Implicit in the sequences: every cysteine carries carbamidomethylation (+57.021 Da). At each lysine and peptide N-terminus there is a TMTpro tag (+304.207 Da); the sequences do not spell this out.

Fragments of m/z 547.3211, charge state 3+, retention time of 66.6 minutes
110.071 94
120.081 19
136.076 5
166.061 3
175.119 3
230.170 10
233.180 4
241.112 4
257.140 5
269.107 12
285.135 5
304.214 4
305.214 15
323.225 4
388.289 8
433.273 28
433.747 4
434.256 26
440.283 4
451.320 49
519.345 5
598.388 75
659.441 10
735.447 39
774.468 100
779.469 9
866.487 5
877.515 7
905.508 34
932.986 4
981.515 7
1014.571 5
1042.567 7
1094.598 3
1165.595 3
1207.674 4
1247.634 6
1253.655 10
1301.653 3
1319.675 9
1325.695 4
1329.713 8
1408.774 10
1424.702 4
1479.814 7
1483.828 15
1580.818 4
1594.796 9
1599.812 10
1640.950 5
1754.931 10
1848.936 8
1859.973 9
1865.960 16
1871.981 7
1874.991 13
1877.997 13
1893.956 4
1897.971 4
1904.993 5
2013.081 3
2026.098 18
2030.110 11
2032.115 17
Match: QLLDMHFK
ID confidence: 0.99
Runners-up: n/a
Modified residues: only the fixed ones
Formula: C63[13C]14H124N14[15N]4O18S
Calculated monoisotopic mass: 1638.9413 Da
Precursor error: +0.1 ppm
Intensity explained: 61%
Bonds covered: 7 of 7
Species: Rattus norvegicus
Stretches of unproven order: none
Assigned peaks: y1 at 451.320; y2 at 598.388; y3 at 735.447; y4 at 866.487; y4^2+ at 433.747; y5 at 981.515; y6 at 1094.598; y7 at 1207.674; b1 at 433.273; b3 at 659.441; b4 at 774.468; b5 at 905.508; b6 at 1042.567; a5 at 877.515; a6 at 1014.571; internal MH-CO at 241.112; internal HF-CO at 257.140; internal MH at 269.107; internal HF at 285.135; imm H at 110.071; imm F at 120.081; intact tag at 305.214

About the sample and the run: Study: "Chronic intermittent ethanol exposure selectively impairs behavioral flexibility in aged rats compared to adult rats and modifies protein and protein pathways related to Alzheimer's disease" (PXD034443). The material is from Rattus norvegicus. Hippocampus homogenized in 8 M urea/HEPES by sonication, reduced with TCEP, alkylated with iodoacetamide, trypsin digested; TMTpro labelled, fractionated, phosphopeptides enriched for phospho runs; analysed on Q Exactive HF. The sample: material: hippocampus; time: young adult (8 weeks old at start); tmt mix: ethanol gavage and water gavage rats; fraction: 14. Digested with trypsin. The instrument used was Q Exactive HF.